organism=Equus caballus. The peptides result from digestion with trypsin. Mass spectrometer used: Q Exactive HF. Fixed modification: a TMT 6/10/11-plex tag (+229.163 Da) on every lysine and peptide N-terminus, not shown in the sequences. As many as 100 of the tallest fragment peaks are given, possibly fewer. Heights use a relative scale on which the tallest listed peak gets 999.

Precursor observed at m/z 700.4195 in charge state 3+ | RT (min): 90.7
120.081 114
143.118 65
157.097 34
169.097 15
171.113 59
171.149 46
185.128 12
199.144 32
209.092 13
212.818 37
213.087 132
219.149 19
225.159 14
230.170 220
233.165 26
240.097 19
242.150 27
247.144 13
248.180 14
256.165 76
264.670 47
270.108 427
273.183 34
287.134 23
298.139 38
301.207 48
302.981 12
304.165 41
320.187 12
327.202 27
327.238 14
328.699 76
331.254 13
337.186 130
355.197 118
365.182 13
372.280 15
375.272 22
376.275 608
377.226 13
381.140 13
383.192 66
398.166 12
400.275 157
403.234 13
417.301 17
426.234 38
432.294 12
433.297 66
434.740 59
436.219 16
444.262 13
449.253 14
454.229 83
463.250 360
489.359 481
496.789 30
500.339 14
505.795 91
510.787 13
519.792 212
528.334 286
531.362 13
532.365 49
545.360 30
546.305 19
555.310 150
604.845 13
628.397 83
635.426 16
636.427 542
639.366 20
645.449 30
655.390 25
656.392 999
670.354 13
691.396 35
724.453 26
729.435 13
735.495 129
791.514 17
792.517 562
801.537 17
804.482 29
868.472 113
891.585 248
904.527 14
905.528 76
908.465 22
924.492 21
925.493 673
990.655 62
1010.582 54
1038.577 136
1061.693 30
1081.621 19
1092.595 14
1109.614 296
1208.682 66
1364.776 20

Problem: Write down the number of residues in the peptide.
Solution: 16 residues in total.

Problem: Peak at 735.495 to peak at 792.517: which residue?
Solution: Subtraction gives 57.022, which matches the residue mass of glycine (G) (57.021).

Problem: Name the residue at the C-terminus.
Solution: Lysine (K).

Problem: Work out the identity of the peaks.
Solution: 120.081 imm(F); 143.118 GL-CO internal; 157.097 VG internal; 171.113 GL internal; 171.149 VV-CO internal; 185.128 LA internal; 199.144 VV internal; 213.087 PD internal; 219.149 VF-CO internal; 230.170 cleaved tag; 242.150 GLA internal; 247.144 VF internal; 256.165 VVG internal; 270.108 PDG internal; 301.207 b1; 304.165 GVF internal; 327.202 AVVG internal; 372.280 a2; 376.275 y1; 383.192 PDGL internal; 398.166 QPDG internal; 400.275 b2; 403.234 VGVF internal; 454.229 PDGLA internal; 489.359 y2; 500.339 a3; 528.334 b3; 628.397 a4; 636.427 y3; 639.366 b4-NH3; 656.392 b4; 735.495 y4; 792.517 y5; 868.472 b6; 891.585 y6; 908.465 b7-NH3; 925.493 b7; 990.655 y7; 1010.582 a8; 1038.577 b8; 1061.693 y8; 1081.621 a9; 1092.595 b9-NH3; 1109.614 b9; 1208.682 b10; 1364.776 b12

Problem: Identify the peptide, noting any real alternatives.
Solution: AVQQPDGLAVVGVFLK, 99%

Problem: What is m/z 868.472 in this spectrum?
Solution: The ion b6 accounts for m/z 868.472: the first 6 residues (AVQQPD), charge 1+.

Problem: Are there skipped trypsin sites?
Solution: Missed sites: 0.

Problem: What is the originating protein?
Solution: Carbonic anhydrase (CA2, F6YS25), residues 222 to 237.